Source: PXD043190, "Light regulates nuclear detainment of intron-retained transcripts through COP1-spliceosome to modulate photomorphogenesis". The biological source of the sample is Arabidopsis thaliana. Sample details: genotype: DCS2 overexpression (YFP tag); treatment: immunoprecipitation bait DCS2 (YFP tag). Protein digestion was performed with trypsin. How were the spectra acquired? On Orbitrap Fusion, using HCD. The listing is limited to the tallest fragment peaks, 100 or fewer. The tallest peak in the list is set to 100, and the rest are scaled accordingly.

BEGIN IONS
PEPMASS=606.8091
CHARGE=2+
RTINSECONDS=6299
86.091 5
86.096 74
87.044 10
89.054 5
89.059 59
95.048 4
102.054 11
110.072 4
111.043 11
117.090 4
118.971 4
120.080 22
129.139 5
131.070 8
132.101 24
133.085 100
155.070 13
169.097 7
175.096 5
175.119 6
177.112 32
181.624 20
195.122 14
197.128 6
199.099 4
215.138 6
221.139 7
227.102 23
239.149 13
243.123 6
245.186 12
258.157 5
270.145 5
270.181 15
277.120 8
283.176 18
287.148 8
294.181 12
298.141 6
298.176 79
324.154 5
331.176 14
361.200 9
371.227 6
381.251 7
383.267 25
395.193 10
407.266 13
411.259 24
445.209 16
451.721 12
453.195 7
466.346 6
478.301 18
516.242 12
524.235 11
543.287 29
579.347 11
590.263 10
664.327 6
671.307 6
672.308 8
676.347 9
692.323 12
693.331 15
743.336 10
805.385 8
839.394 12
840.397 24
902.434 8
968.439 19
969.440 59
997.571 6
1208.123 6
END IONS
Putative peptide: APEPEPAFEIL (very likely, 95%)
Formula: C57H85N11O18 | Error: -3.1 ppm | Bonds covered: 8 of 10 | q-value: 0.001 | Precursor neutral mass: 1211.604 Da | Order taken from the database: A1-P2, P6-A7
Fragment annotation:
- Imm-L/I, 86.096
- Imm-E, 102.054
- Imm-F, 120.080
- y1, 132.101
- b2, 169.097
- y2, 245.186
- a3, 270.145
- b3, 298.141
- b4, 395.193
- b5, 524.235
- a7, 664.327
- b7, 692.323
- b8, 839.394
- b9, 968.439